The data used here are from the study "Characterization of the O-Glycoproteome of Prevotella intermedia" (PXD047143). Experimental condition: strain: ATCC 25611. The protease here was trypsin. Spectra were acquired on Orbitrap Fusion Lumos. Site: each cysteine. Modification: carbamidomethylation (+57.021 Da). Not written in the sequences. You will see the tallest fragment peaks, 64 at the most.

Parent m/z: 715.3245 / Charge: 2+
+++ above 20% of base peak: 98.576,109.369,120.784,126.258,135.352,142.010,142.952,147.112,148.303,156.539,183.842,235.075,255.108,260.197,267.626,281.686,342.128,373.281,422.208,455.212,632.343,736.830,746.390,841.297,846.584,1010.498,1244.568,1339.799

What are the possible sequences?
GQSM[Oxidation]YTNPLM[Oxidation]QK (very strong)

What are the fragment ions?
147.112  y(1)
255.108  b(3)-18
422.208  y(3)
632.343  y(5)
746.390  y(6)
1010.498  y(8)
1244.568  y(10)

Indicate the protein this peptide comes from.
M3 family peptidase (D2S45_04730, A0A424Z924), residues 32 to 43 (shared; other genes: 13).